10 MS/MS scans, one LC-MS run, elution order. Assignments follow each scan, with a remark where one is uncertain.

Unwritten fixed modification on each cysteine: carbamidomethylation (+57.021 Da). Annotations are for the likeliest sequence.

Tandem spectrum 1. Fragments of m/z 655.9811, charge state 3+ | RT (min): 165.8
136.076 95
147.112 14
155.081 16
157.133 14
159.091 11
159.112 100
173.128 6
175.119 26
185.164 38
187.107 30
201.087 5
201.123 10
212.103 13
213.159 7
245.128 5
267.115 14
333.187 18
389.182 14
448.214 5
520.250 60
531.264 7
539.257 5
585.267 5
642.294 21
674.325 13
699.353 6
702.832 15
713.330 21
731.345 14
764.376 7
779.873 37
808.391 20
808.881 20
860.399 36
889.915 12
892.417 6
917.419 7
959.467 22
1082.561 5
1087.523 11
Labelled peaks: Y immonium 136.076, internal GP 155.081, a2 159.112, y1 175.119, b2 187.107, internal GPG 212.103, y3 333.187, b4-H2O 389.182, y4 448.214, y16+++ 539.257, y5 585.267, y6 642.294, y12++ 674.325, y13++ 702.832, y7 713.330, y14++ 731.345, y15++ 779.873, y8 860.399, y17++ 889.915, y9 959.467, y10 1087.523
Likeliest peptide: SVYGPGGPYQVFAGHDASR at M+1 - 99%
Intensity explained: 67% | Residues the ladder does not order: S1-V2, P8-Y9, A17-S18

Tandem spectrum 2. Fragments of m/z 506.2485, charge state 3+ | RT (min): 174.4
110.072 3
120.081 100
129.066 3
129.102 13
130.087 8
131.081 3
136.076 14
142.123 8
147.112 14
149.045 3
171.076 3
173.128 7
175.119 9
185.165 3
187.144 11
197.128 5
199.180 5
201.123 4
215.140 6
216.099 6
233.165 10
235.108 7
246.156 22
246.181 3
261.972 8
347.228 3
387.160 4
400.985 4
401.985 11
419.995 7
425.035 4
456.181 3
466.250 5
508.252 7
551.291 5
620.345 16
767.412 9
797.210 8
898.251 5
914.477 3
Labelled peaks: F immonium 120.081, y1-H2O 129.102, y1-NH3 130.087, y1 147.112, internal TV-CO 173.128, internal TV 201.123, b2 216.099, y2 246.181, y3 347.228, b4 387.160, b5-H2O 456.181, y5 620.345, y6 767.412, y7 914.477
Likeliest peptide: NTNGSQFFICTVK at M+1 - 99%
Intensity explained: 52% | Residues the ladder does not order: N1-T2, N3-G4, S5-Q6, I9-C10

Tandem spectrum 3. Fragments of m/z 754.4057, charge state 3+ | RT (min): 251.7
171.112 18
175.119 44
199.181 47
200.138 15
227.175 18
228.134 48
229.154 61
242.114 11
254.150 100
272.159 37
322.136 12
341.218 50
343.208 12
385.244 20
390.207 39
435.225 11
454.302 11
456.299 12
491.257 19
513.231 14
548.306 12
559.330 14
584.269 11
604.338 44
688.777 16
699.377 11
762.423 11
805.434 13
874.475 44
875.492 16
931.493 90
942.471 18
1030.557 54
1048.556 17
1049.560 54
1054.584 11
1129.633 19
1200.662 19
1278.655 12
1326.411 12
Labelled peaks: internal AV 171.112, y1 175.119, internal IL-CO 199.181, internal IL 227.175, b3-H2O 254.150, b3 272.159, internal AAVV 341.218, y6-H2O++ 343.208, b4 385.244, y3 390.207, y4 491.257, internal PTENA 513.231, b5 548.306, internal PTENAA 584.269, y5 604.338, y8 874.475, y9 931.493, y10 1030.557, y11 1129.633, y12 1200.662
Likeliest peptide: GTILYPTENAAVVGGNVLTSQR at M+1 - 98%
Intensity explained: 65% | Residues the ladder does not order: G1-I3, P6-A10, G15-V17, S20-Q21

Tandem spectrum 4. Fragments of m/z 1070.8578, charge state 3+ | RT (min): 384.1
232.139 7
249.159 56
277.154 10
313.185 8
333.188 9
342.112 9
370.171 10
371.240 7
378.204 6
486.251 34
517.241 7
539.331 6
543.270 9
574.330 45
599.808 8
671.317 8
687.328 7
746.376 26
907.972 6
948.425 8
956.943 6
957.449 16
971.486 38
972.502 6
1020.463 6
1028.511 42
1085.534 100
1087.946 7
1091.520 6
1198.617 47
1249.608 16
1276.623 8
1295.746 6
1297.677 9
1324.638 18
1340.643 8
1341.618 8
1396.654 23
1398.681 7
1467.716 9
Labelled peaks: y2 232.139, a2 249.159, b2 277.154, y3 333.188, internal PSGQ 370.171, b3 378.204, y10++ 486.251, internal PSGQF 517.241, y12++ 543.270, y6 574.330, y13++ 599.808, y8 746.376, b16-NH3++ 948.425, b16++ 956.943, b16++ isotope 957.449, y10 971.486, y11 1028.511, y12 1085.534, b19++ 1091.520, y13 1198.617, b10 1249.608, y14 1297.677, b11 1396.654
Likeliest peptide: YITDETIYHIM[Oxidation]PSGQFVIGGPQGDAGLTGR at M+1 - 90%
Intensity explained: 80% | Residues the ladder does not order: Y1-I2, D4-I10, P12-F16, P21-Q22, G23-D24, A25-L27, G29-R30

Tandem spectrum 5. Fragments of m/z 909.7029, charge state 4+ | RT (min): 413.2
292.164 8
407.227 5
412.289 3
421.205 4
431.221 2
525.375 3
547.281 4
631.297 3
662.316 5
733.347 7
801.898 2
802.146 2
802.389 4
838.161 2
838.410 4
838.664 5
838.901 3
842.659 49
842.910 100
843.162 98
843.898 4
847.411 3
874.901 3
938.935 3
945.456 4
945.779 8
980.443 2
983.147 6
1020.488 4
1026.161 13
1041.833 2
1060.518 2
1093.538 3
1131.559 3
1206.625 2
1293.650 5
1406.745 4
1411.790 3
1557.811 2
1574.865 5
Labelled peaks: nothing assigned
Likeliest peptide: unidentified

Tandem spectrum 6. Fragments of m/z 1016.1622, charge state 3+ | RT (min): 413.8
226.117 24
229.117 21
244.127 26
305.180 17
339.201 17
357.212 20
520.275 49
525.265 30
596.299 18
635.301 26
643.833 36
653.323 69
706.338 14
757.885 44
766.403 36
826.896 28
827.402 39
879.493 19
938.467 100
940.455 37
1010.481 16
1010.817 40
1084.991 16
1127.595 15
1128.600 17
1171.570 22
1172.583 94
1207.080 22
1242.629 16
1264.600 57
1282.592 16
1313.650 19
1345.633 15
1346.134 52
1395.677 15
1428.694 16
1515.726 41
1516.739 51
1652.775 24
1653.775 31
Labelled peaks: b2 229.117, internal DK 244.127, y3 305.180, b3-H2O 339.201, b3 357.212, b4 520.275, y5 525.265, y6 596.299, b5 635.301, y7 653.323, b6 706.338, y8 766.403, y16++ 826.896, y16++ isotope 827.402, y9 879.493, p-NH3+++ 1010.481, p-NH3+++ isotope 1010.817, y11 1127.595, y11 isotope 1128.600, y12 1242.629, y25++ 1345.633, y14 1428.694, y15 1515.726, y15 isotope 1516.739, y16 1652.775, y16 isotope 1653.775
Likeliest peptide: LDKYDADFVDVIHSDADTFLLGAGYGTK - 75%

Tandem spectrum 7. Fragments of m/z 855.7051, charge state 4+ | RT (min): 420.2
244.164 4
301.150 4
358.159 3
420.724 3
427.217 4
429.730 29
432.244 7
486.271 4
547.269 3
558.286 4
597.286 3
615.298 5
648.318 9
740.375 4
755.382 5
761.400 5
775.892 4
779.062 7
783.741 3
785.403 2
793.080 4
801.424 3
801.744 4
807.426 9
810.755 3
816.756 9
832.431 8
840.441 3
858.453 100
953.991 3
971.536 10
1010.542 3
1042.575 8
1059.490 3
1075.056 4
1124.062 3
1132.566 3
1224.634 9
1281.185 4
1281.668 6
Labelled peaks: y2 244.164, b3 301.150, internal DLE 358.159, y8-H2O++ 420.724, internal PLTD 427.217, y8++ 429.730, y4 432.244, y9++ 486.271, y5 547.269, b6 558.286, b13++ 615.298, y6 648.318, b15++ 740.375, b22+++ 755.382, y7 761.400, b16++ 775.892, b23+++ 793.080, b24+++ 816.756, b17++ 832.431, y8-H2O 840.441, y8 858.453, b19++ 953.991, y9 971.536, b20++ 1010.542, y10 1042.575, b11 1059.490, b21++ 1075.056, b22-NH3++ 1124.062, b22++ 1132.566, b24++ 1224.634
Likeliest peptide: GKDTGVDDTVALGIHAIKDLEDLAIPLTDTSPK at M+1 - 99%
Intensity explained: 86% | Residues the ladder does not order: G1-D3, T4-V6, D7-A11, L12-G13, I14-H15, K18-D19, T30-S31, P32-K33

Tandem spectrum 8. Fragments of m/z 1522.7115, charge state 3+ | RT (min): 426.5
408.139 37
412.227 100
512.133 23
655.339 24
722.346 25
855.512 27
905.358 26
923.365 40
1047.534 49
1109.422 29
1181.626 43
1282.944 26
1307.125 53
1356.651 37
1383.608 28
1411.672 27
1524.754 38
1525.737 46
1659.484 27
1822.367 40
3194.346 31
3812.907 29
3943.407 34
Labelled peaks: internal DEY 408.139, y3 412.227, b8-H2O 905.358, b8 923.365, y19++ 1047.534, b9 1109.422, y11 1181.626, y13 1411.672, y14 1524.754
Likeliest peptide: GETDDEYIWCIEQTLVFANGEPLN[Deamidated]MILDDGGDLTNLVHQK at M+2 - 50%; or GETDDEYIWCIEQTLVFAN[Deamidated]GEPLNMILDDGGDLTNLVHQK at M+2 - 10%

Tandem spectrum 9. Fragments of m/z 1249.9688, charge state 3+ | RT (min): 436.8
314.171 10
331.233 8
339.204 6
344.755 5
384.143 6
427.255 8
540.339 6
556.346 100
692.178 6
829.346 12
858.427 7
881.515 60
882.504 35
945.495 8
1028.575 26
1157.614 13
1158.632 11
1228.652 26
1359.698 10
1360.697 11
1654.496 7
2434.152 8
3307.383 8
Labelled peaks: b3 314.171, y3 331.233, internal PQL 339.204, b4 427.255, b5 540.339, y5 556.346, y8 881.515, y9 1028.575, y10 1157.614, y11 1228.652, y12 1359.698, y12 isotope 1360.697
Likeliest peptide: ALELLNYLGALNDDGDLTDLGSLMAEFPLDPQLAK at M+2 - 85%
Intensity explained: 72% | Residues the ladder does not order: A1-E3, N6-L23, P28-D30, P31-Q32, L33-K35

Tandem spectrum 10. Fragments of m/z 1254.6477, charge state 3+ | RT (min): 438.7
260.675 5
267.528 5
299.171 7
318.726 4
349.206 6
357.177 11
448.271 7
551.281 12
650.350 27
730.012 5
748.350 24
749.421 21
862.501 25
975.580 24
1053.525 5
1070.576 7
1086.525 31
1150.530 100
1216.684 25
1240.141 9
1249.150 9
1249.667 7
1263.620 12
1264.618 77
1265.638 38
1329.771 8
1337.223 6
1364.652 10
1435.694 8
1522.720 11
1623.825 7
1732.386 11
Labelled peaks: y3 349.206, b3 357.177, y4 448.271, internal PPDIQ 551.281, internal PPDIQV 650.350, b6 748.350, y10-CH4SO 1086.525, y10 1150.530, y23-H2O++ 1240.141, y23++ 1249.150, y11 1263.620, b10 1264.618, y12 1364.652, y13 1435.694, y14 1522.720
Likeliest peptide: DQIYDIFQQLPPDIQVVLLSATIPDDVM[Oxidation]EVTTK at M+1 - 90%
Intensity explained: 63% | Residues the ladder does not order: D1-I3, Y4-I6, F7-L10, P11-L19, P24-E29, T31-K33

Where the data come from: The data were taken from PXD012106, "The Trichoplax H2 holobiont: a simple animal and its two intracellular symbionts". Species sampled: Trichoplax sp. H2. Sample conditions: material: whole animals. Digestion: trypsin. Run on Q Exactive, fragmented with HCD.